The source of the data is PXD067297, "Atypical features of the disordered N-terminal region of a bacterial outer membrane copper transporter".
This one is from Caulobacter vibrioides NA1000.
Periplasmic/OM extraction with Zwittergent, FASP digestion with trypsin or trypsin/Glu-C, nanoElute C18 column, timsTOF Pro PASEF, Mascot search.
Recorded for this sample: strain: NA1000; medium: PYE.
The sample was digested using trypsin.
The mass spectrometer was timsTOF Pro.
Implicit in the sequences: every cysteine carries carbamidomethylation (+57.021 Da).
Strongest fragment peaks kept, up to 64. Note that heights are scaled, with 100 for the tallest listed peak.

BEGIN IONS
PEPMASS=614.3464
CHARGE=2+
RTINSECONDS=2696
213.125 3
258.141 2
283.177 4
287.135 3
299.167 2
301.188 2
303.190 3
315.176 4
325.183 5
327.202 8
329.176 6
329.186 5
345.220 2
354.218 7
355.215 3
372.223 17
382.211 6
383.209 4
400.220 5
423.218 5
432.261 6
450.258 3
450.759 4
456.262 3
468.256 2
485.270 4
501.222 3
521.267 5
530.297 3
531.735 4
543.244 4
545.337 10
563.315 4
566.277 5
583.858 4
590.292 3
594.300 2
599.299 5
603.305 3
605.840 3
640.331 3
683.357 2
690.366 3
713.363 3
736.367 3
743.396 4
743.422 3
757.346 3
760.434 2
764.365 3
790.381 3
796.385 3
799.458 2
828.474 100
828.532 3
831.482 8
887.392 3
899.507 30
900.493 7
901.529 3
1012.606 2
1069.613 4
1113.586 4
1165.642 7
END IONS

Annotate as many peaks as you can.
y7	828.474
y8	899.507
a5	372.223
y5	545.337
b5-H2O	382.211
y4	432.261
b4	329.186
b5	400.220
y10	1069.613
precursor-NH3²⁺	605.840
y8²⁺	450.258
a4	301.188
y3	345.220
b7	683.357
y9	1012.606

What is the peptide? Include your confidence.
{"GTGLAPWLSVAR": "99%"}

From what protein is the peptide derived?
ferredoxin--NADP(+) reductase (CCNA_03314, A0A0H3CCT2), residues 168 to 179.